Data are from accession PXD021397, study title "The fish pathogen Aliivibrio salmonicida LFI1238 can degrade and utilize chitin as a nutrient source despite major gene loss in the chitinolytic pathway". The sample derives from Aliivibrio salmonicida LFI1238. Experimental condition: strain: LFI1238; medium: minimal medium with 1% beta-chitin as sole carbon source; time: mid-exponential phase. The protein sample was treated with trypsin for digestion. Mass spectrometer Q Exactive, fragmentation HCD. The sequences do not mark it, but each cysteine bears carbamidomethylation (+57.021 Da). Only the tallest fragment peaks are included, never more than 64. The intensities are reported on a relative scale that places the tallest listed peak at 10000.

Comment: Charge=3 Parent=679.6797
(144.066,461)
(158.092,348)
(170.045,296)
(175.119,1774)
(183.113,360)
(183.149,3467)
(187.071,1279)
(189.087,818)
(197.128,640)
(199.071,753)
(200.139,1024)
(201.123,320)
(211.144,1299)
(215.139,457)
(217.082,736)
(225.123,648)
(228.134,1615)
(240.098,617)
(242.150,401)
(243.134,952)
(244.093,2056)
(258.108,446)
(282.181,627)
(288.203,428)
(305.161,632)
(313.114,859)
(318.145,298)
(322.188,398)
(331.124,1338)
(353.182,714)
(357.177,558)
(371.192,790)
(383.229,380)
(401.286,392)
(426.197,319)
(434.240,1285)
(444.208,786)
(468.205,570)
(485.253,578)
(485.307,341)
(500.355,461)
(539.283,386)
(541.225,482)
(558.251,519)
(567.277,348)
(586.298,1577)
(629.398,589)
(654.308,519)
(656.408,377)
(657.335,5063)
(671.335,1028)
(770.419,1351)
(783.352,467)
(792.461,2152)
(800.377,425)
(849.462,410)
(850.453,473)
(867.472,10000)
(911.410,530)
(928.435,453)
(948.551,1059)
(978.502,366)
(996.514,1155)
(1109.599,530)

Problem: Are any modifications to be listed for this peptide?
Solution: Modifications to report: none.

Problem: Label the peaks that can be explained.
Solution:
y1	175.12
y2	322.19
y3	485.25
y4	586.30
y5	657.34
y6	770.42
y7	867.47
y7 2+	434.24
y8	996.51
y9	1109.60
b2	217.08
b3	331.12
b4	444.21
b5	558.25
b6	671.34
b7	800.38
b8	928.44
y1-NH3	158.09
y2-NH3	305.16
y7-H2O	849.46
y7-NH3	850.45
y8-H2O	978.50
b2-H2O	199.07
b3-H2O	313.11
b4-H2O	426.20
b5-NH3	541.23
b6-NH3	654.31
b7-NH3	783.35
b8-NH3	911.41
a2	189.09
PI-CO internal	183.15
NL-CO internal	200.14
PI internal	211.14
LE-CO internal	215.14
LE-H2O internal	225.12
NL internal	228.13
EQ-H2O internal	240.10
QL internal	242.15
LE internal	243.13
EQ internal	258.11
PIA internal	282.18
LEQ-H2O internal	353.18
NLE internal	357.18
LEQ internal	371.19
PIAT internal	383.23

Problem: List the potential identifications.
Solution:
1. DTNLNLEQLEPIATYFR | confident, 99%

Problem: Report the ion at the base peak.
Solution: m/z 867.472, ion y7, the last 7 residues (PIATYFR), charge 1+.

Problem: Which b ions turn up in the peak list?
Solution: b2, b3, b4, b5, b6, b7 and b8.